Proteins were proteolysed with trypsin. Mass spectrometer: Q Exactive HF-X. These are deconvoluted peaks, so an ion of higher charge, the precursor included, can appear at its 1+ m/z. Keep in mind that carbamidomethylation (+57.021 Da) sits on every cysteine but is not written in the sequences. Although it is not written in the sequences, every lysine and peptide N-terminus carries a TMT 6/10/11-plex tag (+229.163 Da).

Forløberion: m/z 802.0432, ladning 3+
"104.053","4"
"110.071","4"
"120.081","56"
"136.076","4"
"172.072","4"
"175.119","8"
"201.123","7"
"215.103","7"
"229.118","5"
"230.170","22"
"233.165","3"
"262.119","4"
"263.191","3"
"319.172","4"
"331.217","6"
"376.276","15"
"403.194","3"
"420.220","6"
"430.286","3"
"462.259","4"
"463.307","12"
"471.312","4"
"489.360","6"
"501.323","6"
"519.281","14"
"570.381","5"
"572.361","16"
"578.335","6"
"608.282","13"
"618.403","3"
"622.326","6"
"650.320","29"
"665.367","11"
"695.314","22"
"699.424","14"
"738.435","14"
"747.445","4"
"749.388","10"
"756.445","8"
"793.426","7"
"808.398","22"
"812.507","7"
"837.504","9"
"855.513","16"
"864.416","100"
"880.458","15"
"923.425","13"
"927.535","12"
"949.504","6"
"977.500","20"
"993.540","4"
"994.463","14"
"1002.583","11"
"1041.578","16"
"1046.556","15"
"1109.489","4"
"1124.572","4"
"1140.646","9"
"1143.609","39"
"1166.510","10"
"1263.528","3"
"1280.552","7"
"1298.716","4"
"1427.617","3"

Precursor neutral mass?
2403.108 Da, from (m/z − 1.00728) × 3.

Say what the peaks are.
  175.12 y1 +R
  319.17 y3 +GS
  420.22 y4 +T
  608.28 y6 +GM
  695.31 y7 +S
  808.40 y8 +L
  923.43 y9 +D
  994.46 y10 +A
  1109.49 y11 +D
  1166.51 y12 +G
  1280.55 y13 +N
  1427.62 y14 +F
  331.22 b1 +T
  462.26 b2 +M
  519.28 b3 +G
  650.32 b4 +M
  749.39 b5 +V
  864.42 b6 +D
  977.50 b7 +I
  1124.57 b8 +F
  403.19 y4-NH3
  1263.53 y13-NH3
  622.33 a4
  949.50 a7
  172.07 int. NG
  201.12 int. LS
  215.10 int. VD
  229.12 int. DI
  262.12 int. FN
  104.05 M immonium
  120.08 F immonium
  230.17 cleaved tag

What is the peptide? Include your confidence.
1) TMGMVDIFNGDADLSGMTGSR (confidence 0.99)

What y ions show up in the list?
y1, y3, y4, y6, y7, y8, y9, y10, y11, y12, y13 and y14.

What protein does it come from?
Serpin B3 (SERPINB3, P29508), residues 301 to 321.

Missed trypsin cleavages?
No missed cleavages.

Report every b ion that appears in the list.
b1, b2, b3, b4, b5, b6, b7 and b8.